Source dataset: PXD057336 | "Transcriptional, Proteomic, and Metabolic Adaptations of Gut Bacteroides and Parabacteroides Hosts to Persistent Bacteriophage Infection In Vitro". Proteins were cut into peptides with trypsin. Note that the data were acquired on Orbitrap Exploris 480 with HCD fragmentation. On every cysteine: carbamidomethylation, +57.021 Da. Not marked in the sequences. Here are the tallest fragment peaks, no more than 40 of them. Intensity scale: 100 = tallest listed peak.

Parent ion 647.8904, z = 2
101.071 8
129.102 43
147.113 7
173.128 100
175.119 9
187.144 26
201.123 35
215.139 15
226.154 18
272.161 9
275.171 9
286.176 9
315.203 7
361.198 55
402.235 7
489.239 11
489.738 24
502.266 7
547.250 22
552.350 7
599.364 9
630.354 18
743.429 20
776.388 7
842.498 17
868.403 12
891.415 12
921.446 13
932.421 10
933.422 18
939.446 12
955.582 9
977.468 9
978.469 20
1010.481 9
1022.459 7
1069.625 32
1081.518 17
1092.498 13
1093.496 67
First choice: PKNLVIVESPAK - 99%
Modified residues: none
Monoisotopic mass: 1293.7656 Da
Explained intensity: 28%
Bond coverage: 8 of 11
Precursor neutral mass: 1293.766 Da
Fragment matches: 129.102 (y1-H2O), 147.113 (y1), 201.123 (y2-NH3), 226.154 (b2), 315.203 (y3), 402.235 (y4), 552.350 (b5), 599.364 (y11++), 743.429 (y7), 842.498 (y8), 955.582 (y9), 1069.625 (y10)
Probably co-isolated: TLAAASSLGM(+15.99)TEK, charge 2, m/z 648.33; its peaks: 215.139 (b2), 286.176 (b3), 868.403 (y8), 939.446 (y9), 1010.481 (y10), 1081.518 (y11)